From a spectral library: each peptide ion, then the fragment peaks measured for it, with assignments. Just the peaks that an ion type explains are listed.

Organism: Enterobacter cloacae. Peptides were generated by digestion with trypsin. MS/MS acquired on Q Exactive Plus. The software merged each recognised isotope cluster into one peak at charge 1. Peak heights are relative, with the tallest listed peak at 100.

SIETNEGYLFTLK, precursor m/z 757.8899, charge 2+
129.103/4 <y1-H2O+>
130.087/4 <y1-NH3+>
147.113/10 <y1+>
173.129/100 <a2+>
201.124/36 <b2+>
213.087/6 <ET-H2O internal>
216.098/2 <TN internal>
231.097/3 <ET internal>
244.093/4 <NE internal>
260.197/7 <y2+>
327.130/4 <ETN-H2O internal>
330.166/8 <b3+>
345.141/3 <ETN internal>
361.247/16 <y3+>
508.314/19 <y4+>
621.399/16 <y5+>
784.462/7 <y6+>
841.483/38 <y7+>
952.517/4 <y8-H2O+>
970.527/14 <y8+>
1067.536/2 <y9-NH3+>
1084.569/19 <y9+>
1185.615/28 <y10+>
1296.648/9 <y11-H2O+>
1314.659/29 <y11+>
Probability: 0.99

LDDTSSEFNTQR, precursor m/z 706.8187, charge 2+
229.119/23 <b2+>
344.146/22 <b3+>
445.193/14 <b4+>
518.271/23 <y4+>
665.339/55 <y5+>
794.380/39 <y6+>
881.413/87 <y7+>
968.444/100 <y8+>
1069.492/37 <y9+>
1184.520/51 <y10+>
1299.548/32 <y11+>
Probability: 0.99

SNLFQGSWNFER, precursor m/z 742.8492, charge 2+
120.082/46 <imm(F)>
159.092/11 <imm(W)>
175.120/35 <y1+>
202.083/100 <b2+>
233.166/14 <LF-CO internal>
261.160/7 <LF internal>
315.167/46 <b3+>
565.273/7 <y4+>
751.350/13 <y5+>
838.386/8 <y6+>
895.407/85 <y7+>
1006.440/21 <y8-NH3+>
1023.466/75 <y8+>
1170.539/45 <y9+>
1283.602/6 <y10+>
Probability: 0.99

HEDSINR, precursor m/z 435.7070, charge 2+
84.045/6 <imm(E-H2O)>
86.097/4 <imm(L/I)>
102.055/3 <imm(E)>
110.072/100 <imm(H)>
112.087/3 <imm(R-NH3)>
158.093/3 <y1-NH3+>
175.119/17 <y1+>
239.115/13 <a2+>
249.098/6 <b2-H2O+>
267.109/17 <b2+>
272.136/4 <y2-NH3+>
382.137/3 <b3+>
426.704/5 <prec-H2O++>
489.279/21 <y4+>
604.307/31 <y5+>
733.349/44 <y6+>
Probability: 0.98

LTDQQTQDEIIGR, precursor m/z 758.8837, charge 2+
175.120/10 <y1+>
187.145/18 <a2+>
189.087/7 <TD-CO internal>
197.129/7 <b2-H2O+>
215.139/20 <b2+>
217.083/7 <TD internal>
232.141/52 <y2+>
244.093/13 <DQ internal>
312.156/8 <b3-H2O+>
345.141/9 <TDQ internal>
345.225/37 <y3+>
458.309/17 <y4+>
473.198/7 <TDQQ internal>
586.286/8 <b5+>
587.354/24 <y5+>
702.379/28 <y6+>
830.440/38 <y7+>
913.480/9 <y8-H2O+>
931.487/100 <y8+>
1042.527/12 <y9-NH3+>
1059.546/39 <y9+>
1169.595/14 <y10-H2O+>
1187.595/7 <y10+>
1284.615/7 <y11-H2O+>
Probability: 0.99